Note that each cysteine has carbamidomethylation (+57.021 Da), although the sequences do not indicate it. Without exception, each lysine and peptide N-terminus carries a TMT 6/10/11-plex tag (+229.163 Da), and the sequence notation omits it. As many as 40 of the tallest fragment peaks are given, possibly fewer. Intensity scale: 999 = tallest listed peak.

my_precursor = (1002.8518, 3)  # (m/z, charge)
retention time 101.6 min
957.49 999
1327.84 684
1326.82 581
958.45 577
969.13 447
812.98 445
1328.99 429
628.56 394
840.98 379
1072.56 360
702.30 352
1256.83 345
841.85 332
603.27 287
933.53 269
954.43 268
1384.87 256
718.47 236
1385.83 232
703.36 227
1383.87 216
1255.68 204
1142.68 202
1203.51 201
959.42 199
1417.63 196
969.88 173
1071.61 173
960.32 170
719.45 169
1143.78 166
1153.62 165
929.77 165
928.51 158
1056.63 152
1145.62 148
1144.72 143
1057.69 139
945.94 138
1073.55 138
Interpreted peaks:
m/z 603.27: y5
m/z 628.56: b9++
m/z 702.30: y6
m/z 718.47: b4
m/z 840.98: y16++
m/z 928.51: b6
m/z 957.49: y9
m/z 958.45: y9 13C
m/z 1056.63: b7
m/z 1071.61: y10
m/z 1142.68: y11
m/z 1143.78: y11 13C
m/z 1255.68: b9
m/z 1326.82: b10
m/z 1383.87: b11
Candidate sequences:
- FVQNPLQQAAGPQQQANPSAVQDNAR, probability 90%
Modifications: only the fixed ones
Chemical formula: C125[13C]4H205N40[15N]O42
Monoisotopic mass: 3005.5270 Da
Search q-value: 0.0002
Source protein: Polycystic kidney disease 2 (PAPYR_6083, A0ABQ8UG74)
Protein positions: 8-33
Taxon: Paratrimastix pyriformis
Residues whose order the peaks leave open: F1-N4, P5-L6, Q8-A9, P12-Q15, P18-A20, Q22-R26

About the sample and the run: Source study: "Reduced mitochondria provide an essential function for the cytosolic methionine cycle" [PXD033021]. This one is from Paratrimastix pyriformis. The sample: material: cells; tmt channels: differential centrifugation subcellular fractions (LOPIT). Protease used: trypsin. Fragmentation: CID; instrument: Orbitrap Fusion. Low-resolution MS/MS; allow 0.5 m/z on fragment masses.